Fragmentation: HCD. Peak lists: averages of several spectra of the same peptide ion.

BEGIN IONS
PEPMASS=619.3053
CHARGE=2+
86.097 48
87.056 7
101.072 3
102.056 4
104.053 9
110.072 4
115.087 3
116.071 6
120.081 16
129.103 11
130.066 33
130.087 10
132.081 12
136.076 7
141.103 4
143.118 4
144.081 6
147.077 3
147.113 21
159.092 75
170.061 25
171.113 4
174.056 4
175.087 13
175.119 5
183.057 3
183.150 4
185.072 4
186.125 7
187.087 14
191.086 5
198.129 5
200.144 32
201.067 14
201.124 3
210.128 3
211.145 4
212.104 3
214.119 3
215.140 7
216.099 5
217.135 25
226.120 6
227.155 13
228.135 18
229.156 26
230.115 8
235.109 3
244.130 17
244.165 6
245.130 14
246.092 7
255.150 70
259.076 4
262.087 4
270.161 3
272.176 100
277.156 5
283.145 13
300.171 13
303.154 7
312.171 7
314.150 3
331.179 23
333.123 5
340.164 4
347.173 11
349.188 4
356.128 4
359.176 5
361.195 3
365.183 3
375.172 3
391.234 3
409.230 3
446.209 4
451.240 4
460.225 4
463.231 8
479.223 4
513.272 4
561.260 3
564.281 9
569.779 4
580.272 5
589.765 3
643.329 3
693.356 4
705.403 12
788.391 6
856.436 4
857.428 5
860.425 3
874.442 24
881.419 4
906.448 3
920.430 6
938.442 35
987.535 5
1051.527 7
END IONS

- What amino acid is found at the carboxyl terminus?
  Lysine, written K.

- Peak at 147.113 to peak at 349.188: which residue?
  The two peaks differ by 202.075; this matches tryptophan (W) with oxidation, residue mass 202.074.

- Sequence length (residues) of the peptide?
  A total of 10 residues.

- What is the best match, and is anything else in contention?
  * WLGGML[+15.9949]TNW[+15.9949]K [firm]

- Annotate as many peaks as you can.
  {"Imm-L/I": 86.097, "Imm-N": 87.056, "Imm-M": 104.053, "y1-H2O+": 129.103, "y1-NH3+": 130.087, "y1+": 147.113, "Imm-W": 159.092, "internal LGG": 228.135, "internal GGM": 246.092, "a2+": 272.176, "b2+": 300.171, "y2-H2O+": 331.179, "y2+": 349.188, "internal LGGM": 359.176, "internal GGML[+15.9949]": 375.172, "y3-NH3+": 446.209, "y3+": 463.231, "y4+": 564.281, "y5+": 693.356, "y7+": 881.419, "y8-H2O+": 920.430, "y8+": 938.442, "y9+": 1051.527}

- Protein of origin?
  Small ribosomal subunit protein uS2 (rpsB, P0A7V0), residues 96 to 105.